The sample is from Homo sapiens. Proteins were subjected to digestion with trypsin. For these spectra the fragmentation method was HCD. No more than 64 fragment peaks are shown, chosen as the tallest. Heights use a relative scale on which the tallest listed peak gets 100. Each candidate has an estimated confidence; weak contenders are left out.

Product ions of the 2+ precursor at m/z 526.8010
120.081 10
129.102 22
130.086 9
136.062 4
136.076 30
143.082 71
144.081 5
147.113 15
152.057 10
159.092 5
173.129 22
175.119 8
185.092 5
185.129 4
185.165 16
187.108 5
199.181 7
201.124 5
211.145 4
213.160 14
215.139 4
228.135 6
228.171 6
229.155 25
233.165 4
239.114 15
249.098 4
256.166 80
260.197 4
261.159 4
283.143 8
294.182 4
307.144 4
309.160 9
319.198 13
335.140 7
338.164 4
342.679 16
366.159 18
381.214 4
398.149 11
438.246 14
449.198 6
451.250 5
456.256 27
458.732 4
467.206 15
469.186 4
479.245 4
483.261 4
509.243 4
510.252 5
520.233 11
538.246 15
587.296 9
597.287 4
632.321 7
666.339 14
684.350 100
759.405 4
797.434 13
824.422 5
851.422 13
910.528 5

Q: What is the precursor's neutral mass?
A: M = (m/z − 1.00728) × 2 = 1051.587 Da.

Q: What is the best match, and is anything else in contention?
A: [+43.0058]-VLIPMHTAK
Chance of being right: 0.99

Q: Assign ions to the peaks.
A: 129.102 -> y1-H2O | 130.086 -> y1-NH3 | 143.082 -> b1 | 147.113 -> y1 | 201.124 -> y2-NH3 | 211.145 -> internal-IP | 228.171 -> a2 | 239.114 -> internal-HT | 256.166 -> b2 | 319.198 -> y3 | 342.679 -> y6++ | 366.159 -> internal-PMH | 438.246 -> y4-H2O | 456.256 -> y4 | 467.206 -> internal-PMHT | 479.245 -> internal-IPMH | 538.246 -> internal-PMHTA | 587.296 -> y5 | 666.339 -> y6-H2O | 684.350 -> y6 | 797.434 -> y7

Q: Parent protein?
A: Serine/threonine-protein phosphatase 2A 56 kDa regulatory subunit alpha isoform (PPP2R5A, Q15172), residues 275 to 283.